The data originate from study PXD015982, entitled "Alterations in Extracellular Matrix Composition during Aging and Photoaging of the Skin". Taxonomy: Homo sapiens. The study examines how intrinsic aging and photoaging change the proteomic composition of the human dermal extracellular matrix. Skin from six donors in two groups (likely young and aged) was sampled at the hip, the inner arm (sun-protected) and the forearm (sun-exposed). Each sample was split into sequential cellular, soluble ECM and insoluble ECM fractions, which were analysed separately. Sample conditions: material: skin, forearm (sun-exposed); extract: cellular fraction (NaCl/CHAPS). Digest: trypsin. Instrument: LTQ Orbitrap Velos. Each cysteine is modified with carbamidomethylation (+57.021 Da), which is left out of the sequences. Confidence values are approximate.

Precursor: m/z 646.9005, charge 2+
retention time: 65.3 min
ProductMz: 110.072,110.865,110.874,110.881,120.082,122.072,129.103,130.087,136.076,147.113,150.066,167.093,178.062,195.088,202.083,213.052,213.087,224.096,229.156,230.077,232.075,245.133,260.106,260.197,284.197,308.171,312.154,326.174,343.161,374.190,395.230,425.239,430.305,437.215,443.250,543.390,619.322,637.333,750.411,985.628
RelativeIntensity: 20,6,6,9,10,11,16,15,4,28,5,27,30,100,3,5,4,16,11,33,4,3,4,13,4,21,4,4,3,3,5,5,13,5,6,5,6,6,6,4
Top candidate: GHLETVILGLLK
Match confidence: very high
Calculated mass: 1291.7864 Da
Bonds covered: 8 of 11
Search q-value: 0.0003
Precursor neutral mass: 1291.786 Da
Cleavage: one end was not made by the enzyme
Assignments:
110.072 → immonium H
129.103 → y1-H2O
130.087 → y1-NH3
147.113 → y1
167.093 → a2
195.088 → b2
260.197 → y2
284.197 → ILG internal
308.171 → b3
430.305 → y4
437.215 → b4
443.250 → LETV internal
543.390 → y5
619.322 → b6-H2O
637.333 → b6
750.411 → b7
985.628 → y9